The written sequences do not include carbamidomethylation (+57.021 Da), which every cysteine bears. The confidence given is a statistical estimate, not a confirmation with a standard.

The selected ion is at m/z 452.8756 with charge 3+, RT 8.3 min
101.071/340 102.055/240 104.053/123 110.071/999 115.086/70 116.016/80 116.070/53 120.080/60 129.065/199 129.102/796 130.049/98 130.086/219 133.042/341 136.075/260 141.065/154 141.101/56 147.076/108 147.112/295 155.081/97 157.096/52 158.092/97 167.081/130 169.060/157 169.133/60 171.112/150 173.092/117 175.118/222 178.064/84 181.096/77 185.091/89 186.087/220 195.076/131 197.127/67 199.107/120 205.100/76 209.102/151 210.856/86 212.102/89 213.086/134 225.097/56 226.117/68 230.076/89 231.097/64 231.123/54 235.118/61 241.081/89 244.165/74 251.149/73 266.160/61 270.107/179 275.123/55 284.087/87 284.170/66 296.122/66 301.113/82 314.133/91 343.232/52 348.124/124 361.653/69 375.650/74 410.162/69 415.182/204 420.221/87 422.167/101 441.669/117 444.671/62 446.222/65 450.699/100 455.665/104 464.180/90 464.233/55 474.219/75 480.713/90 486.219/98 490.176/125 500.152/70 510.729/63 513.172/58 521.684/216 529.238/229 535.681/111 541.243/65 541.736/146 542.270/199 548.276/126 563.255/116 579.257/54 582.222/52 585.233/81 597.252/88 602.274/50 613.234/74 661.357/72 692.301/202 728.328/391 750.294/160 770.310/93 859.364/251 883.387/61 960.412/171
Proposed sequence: GAAHHLGQYCDK
Confidence in the match: very high, 98%
Close rivals: nothing close
PTMs: only the fixed ones
Molecular formula: C57H85N19O18S
Theoretical neutral mass: 1355.6041 Da
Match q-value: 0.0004
Termini: one end was not made by the enzyme
Residues whose order the peaks leave open: G1-A2, G7-Q8, C10-D11
Labelled peaks:
* 101.071 = a2
* 110.071 = immonium H
* 129.065 = b2
* 129.102 = y1-H2O
* 130.086 = y1-NH3
* 133.042 = immonium C(cam)
* 136.075 = immonium Y
* 147.112 = y1
* 422.167 = y3
* 446.222 = a5
* 474.219 = b5
* 510.729 = y8^2
* 579.257 = y9^2
* 585.233 = y4
* 770.310 = y6
* 883.387 = y7

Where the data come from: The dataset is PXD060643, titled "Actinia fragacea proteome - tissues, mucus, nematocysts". Sample: Actinia fragacea. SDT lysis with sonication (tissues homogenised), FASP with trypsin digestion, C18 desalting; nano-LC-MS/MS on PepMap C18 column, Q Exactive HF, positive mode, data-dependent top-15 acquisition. Experimental condition: extract: SDT buffer protein extract, trypsin digest. Enzymatic digestion was performed using trypsin. Acquisition was done on Q Exactive HF.